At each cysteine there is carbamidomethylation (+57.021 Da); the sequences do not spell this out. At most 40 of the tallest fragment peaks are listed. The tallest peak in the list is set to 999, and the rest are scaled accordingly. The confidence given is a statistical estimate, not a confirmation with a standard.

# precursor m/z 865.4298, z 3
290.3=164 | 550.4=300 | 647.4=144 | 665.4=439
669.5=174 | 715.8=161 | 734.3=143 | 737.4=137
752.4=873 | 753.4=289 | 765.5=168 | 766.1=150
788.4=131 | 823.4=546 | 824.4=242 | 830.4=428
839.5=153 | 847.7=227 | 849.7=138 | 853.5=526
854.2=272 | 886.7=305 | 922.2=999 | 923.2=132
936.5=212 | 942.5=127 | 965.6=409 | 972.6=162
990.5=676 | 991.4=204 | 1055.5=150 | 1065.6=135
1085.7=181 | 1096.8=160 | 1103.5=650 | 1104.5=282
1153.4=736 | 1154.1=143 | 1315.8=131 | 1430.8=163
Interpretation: QLM[Oxidation]EELTELPVMVELASDFLDR
Confidence in the match: very strong
Close rivals: n/a
PTMs: oxidation on M3; Chemical formula: C113H184N26O39S2; Calculated mass: 2593.2655 Da; Precursor mass error: +0.8 ppm; Share of listed intensity explained: 77%; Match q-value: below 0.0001; Neutral mass: 2593.268 Da; Order not shown by the fragments: Q1-E8, L9-M12, D21-R22
Identified fragments:
290.3=164 "y2" | 550.4=300 "y4" | 647.4=144 "b5 or y5-H2O" | 665.4=439 "y5"
669.5=174 "n/a" | 715.8=161 "b12²⁺" | 734.3=143 "y6-H2O" | 737.4=137 "y13-H2O²⁺"
752.4=873 "y6" | 753.4=289 "y6 M+1" | 765.5=168 "b13²⁺" | 766.1=150 "n/a"
788.4=131 "n/a" | 823.4=546 "y7" | 824.4=242 "y7 M+1" | 830.4=428 "b14²⁺"
839.5=153 "n/a" | 847.7=227 "n/a" | 849.7=138 "n/a" | 853.5=526 "n/a"
854.2=272 "n/a" | 886.7=305 "b15²⁺" | 922.2=999 "b16²⁺" | 923.2=132 "n/a"
936.5=212 "y8" | 942.5=127 "n/a" | 965.6=409 "b17²⁺" | 972.6=162 "b8-H2O"
990.5=676 "b8" | 991.4=204 "b8 M+1" | 1055.5=150 "n/a" | 1065.6=135 "y9"
1085.7=181 "b9-H2O" | 1096.8=160 "b19²⁺" | 1103.5=650 "b9 or y19²⁺" | 1104.5=282 "n/a"
1153.4=736 "b20²⁺" | 1154.1=143 "n/a" | 1315.8=131 "n/a" | 1430.8=163 "b12"

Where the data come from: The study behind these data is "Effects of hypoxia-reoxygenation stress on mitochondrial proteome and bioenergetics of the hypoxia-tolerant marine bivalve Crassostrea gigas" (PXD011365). Species of origin: Magallana gigas. Conditions of this sample: material: gill mitochondria; extract: phosphoprotein-enriched mitochondrial proteins. Digest: trypsin. Fragments were measured at unit resolution, so match them within 0.5 m/z.